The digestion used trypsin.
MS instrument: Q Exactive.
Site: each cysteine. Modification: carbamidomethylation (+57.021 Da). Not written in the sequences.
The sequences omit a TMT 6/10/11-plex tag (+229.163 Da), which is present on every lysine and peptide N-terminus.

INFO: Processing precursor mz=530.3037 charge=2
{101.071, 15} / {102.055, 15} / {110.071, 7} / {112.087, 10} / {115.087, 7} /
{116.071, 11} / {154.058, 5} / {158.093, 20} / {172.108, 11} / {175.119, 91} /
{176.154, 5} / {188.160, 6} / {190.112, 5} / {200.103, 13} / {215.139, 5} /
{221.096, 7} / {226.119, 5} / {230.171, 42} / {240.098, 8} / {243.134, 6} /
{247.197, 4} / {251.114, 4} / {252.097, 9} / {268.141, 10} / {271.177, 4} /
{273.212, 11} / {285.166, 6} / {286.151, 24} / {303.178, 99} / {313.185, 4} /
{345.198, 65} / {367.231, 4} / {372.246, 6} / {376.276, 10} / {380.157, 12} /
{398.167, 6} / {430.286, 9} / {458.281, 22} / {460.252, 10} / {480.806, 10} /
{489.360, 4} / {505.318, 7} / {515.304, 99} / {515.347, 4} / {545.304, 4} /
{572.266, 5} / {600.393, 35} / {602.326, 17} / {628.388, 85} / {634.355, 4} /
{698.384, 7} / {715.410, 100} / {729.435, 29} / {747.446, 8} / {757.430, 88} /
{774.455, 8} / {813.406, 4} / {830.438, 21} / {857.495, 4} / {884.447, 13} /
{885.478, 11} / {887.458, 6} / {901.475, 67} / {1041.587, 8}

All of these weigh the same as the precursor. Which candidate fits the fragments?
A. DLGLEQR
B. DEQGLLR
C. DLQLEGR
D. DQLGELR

Option: A; peptide: DLGLEQR.

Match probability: 0.99
Identified fragments:
mz,ion
101.071,imm. Q
102.055,imm. E
112.087,imm. R-NH3
158.093,y1-NH3
175.119,y1
215.139,int. LE-CO
230.171,intact tag
243.134,int. LE
285.166,y2-H2O
286.151,y2-NH3
303.178,y2
345.198,b1
430.286,a2
458.281,b2
515.304,b3
545.304,y4
600.393,a4
602.326,y5
628.388,b4
698.384,y6-NH3
715.410,y6
729.435,a5
757.430,b5